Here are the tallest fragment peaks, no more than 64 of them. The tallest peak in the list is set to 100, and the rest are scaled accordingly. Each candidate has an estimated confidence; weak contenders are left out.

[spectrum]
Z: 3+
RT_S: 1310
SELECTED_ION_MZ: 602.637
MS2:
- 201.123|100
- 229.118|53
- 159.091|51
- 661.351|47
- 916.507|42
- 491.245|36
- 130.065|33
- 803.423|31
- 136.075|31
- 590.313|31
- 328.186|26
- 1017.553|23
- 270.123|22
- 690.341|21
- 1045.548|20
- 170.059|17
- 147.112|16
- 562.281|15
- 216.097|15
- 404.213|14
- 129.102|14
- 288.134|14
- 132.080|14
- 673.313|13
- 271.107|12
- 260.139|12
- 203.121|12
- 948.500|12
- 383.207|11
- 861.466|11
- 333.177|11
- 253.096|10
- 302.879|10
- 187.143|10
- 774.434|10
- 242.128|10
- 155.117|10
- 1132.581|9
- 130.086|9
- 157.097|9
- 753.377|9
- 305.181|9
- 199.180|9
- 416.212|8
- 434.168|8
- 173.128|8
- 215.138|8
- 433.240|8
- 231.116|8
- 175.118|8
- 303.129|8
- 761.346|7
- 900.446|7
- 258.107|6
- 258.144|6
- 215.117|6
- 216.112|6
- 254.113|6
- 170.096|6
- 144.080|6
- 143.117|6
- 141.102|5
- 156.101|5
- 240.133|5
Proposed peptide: DIVMSQSPSSLAVSAGEK
Conf.: high, 99%
Chemical formula: C75H128N20O29S; Theoretical neutral mass: 1804.8877 Da; Intensity explained: 47%; Backbone bonds with an ion: 13 of 17; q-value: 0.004; Protein's organism: Mus musculus
Ion assignments:
129.102	y1-H2O
130.086	y1-NH3
147.112	y1
201.123	a2
203.121	int. VM-CO
216.097	int. SQ
229.118	b2
231.116	int. VM
258.107	int. AGE
258.144	y2-H2O
303.129	int. SQS
328.186	b3
333.177	y3
404.213	y4
434.168	int. MSQS
491.245	y5
590.313	y6
661.351	y7
761.346	b7
774.434	y8
861.466	y9
948.500	y10
1045.548	y11
1132.581	y12

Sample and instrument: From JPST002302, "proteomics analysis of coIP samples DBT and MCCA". Organism: Mus musculus. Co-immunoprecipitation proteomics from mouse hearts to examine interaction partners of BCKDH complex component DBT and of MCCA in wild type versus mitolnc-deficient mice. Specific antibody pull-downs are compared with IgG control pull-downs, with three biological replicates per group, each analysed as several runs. Sample details: genotype: wild type; treatment: IgG control pull-down. Proteolysis: trypsin. Fragmentation: HCD; instrument: Q Exactive.